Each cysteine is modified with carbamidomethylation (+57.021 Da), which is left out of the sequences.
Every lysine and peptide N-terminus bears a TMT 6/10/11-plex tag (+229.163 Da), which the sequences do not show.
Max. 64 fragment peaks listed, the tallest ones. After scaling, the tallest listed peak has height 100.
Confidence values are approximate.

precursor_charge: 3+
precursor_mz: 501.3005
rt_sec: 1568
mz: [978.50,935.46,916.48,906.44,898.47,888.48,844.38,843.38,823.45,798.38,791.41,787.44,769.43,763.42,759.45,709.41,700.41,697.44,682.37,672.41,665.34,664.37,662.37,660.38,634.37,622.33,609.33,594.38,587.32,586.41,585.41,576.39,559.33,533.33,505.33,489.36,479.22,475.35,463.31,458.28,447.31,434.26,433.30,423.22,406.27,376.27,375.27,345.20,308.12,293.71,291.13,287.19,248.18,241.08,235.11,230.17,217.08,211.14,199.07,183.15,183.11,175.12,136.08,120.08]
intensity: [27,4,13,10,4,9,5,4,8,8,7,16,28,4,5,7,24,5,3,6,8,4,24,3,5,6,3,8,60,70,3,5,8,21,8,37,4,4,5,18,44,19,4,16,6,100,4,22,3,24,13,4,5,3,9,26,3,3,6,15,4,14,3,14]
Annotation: 183.15 = int PI-CO; 199.07 = int SE-H2O; 211.14 = int PI; 217.08 = int SE; 230.17 = cleaved tag; 293.71 = y3++; 345.20 = b1+; 376.27 = y1+; 458.28 = b2+; 489.36 = y2+; 559.33 = a3+; 586.41 = y3+; 587.32 = b3+; 672.41 = a4+; 697.44 = y4-H2O+; 700.41 = b4+; 759.45 = a5+; 769.43 = b5-H2O+; 787.44 = b5+; 888.48 = a6+; 898.47 = b6-H2O+; 916.48 = b6+
ID: N[Deamidated]LELSEPIK (0.99)
Modifications: deamidation on N1 | Monoisotopic mass: 1500.8805 Da | Precursor error: -0.6 ppm | Share of listed intensity explained: 58% | Bonds covered: 8 of 8 | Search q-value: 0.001 | Residues the ladder does not order: none

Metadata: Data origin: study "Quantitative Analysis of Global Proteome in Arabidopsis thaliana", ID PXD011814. Taxon: Arabidopsis thaliana. Conditions of this sample: material: seedling. Cleaved with trypsin. Data were collected with HCD fragmentation on Q Exactive.